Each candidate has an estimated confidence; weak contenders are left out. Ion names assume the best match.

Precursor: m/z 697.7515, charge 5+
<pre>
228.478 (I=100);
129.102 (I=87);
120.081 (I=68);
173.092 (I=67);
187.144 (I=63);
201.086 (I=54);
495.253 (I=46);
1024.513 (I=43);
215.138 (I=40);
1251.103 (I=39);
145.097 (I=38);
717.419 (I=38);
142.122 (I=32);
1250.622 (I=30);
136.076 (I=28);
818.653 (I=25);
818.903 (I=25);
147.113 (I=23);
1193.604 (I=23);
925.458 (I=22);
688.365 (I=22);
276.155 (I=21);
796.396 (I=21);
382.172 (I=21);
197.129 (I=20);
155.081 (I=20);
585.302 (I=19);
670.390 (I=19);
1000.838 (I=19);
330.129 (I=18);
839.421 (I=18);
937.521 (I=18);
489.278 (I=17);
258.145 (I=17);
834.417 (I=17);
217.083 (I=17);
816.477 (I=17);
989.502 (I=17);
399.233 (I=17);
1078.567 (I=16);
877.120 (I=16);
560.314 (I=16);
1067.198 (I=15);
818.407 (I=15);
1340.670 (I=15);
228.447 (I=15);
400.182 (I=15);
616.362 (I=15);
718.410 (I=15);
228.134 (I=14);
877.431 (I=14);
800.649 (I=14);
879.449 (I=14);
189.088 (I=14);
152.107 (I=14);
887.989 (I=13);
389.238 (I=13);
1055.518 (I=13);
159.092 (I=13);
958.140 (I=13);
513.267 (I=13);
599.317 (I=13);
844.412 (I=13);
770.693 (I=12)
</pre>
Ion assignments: {"y1": 147.113, "y2": 276.155, "y3": 389.238, "y5": 616.362, "y6": 717.419, "y7": 816.477, "y9": 1078.567, "y10": 1193.604, "y11": 1340.670, "y16++": 925.458, "y17++": 989.502, "y21++": 1250.622, "y27+++": 1067.198, "b2": 215.138, "y1-H2O": 129.102, "y2-H2O": 258.145, "b2-H2O": 197.129, "b8-H2O": 839.421, "a2": 187.144, "int. EAE": 330.129, "F immonium": 120.081}
Call: LTAEAEELKPFFMKEVGSHFDDFVTNLIEK (0.90)
Molecular formula: C160H242N36O49S
Monoisotopic mass: 3483.7272 Da
Matched intensity: 37%
Cleavages seen: 14 of 29
From protein: Sterol O-acyltransferase 1 (SOAT1, P35610)
Order not shown by the fragments: L1-T2, E4-K9, P10-M13, E15-H19, D22-F23, N26-L27

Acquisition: Sample source (organism): Homo sapiens. Recorded for this sample: strain: HEK-293T; material: nuclear extract; extract: mNeonGreen-Trap immunoprecipitation. The peptides result from digestion with trypsin. Acquisition details: instrument Orbitrap Exploris 480, fragmentation HCD.